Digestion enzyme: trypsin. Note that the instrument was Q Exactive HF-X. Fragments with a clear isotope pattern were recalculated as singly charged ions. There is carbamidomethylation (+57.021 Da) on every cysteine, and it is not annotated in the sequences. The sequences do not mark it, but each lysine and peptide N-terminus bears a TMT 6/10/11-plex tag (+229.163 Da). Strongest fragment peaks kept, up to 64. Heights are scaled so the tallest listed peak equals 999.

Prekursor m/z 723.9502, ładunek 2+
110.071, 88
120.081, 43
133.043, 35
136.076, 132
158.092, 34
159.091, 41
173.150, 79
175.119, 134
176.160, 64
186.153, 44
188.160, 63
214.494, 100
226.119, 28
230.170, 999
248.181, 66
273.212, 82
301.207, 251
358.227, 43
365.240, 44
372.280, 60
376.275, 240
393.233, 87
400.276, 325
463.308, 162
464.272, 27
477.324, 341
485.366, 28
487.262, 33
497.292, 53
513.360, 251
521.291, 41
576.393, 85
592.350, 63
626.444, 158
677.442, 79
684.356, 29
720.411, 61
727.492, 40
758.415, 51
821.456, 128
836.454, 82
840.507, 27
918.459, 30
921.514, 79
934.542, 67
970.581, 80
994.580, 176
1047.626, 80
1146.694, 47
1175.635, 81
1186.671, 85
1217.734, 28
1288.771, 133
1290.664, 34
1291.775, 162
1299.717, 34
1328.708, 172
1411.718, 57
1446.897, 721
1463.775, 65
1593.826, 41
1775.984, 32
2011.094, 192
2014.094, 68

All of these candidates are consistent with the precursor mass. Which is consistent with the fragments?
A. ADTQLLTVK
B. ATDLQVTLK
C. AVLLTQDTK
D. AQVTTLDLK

Candidate C. How many b and y ions does each candidate match? 5 for A, 4 for B, 14 for C and 3 for D.

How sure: 0.99
Peaks accounted for:
intact tag: 230.17
a1: 273.21
b1: 301.21
a2: 372.28
y1: 376.28
b2: 400.28
y2: 477.32
a3: 485.37
b3: 513.36
y3: 592.35
b4: 626.44
y4: 720.41
b5: 727.49
y5: 821.46
y6: 934.54
b7: 970.58
y7: 1047.63
y8: 1146.69
prec: 1446.90